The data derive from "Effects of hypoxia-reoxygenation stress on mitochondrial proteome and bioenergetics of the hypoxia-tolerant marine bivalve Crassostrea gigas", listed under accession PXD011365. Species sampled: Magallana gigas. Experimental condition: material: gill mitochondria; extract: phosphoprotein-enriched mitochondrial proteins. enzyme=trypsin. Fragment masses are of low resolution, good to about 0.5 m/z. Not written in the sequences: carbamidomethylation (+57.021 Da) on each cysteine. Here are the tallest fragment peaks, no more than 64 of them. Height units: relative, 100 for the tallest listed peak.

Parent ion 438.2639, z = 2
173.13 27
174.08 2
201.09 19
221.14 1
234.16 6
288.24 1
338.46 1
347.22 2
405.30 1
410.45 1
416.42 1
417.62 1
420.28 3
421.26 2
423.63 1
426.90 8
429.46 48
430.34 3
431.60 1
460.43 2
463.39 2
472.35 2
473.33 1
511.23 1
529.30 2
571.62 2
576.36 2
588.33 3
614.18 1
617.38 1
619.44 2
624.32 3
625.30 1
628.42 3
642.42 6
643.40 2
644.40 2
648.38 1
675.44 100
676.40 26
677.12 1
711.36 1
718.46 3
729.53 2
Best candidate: SISQLLSK
Match probability: 99%
Close rivals: -
PTMs: none
Calculated monoisotopic mass: 874.5124 Da
Precursor mass error: +1.0 ppm
Bond coverage: 5 of 7
Stretches of unproven order: S1-I2, S7-K8
Ion assignments: 675.44 [y6], 429.46 [p-H2O++], 173.13 [a2], 676.40 [y6 13C], 201.09 [b2], 234.16 [y2], 642.42 [b6], 588.33 [y5], 624.32 [b6-H2O], 347.22 [y3], 460.43 [y4], 643.40 [b6 13C]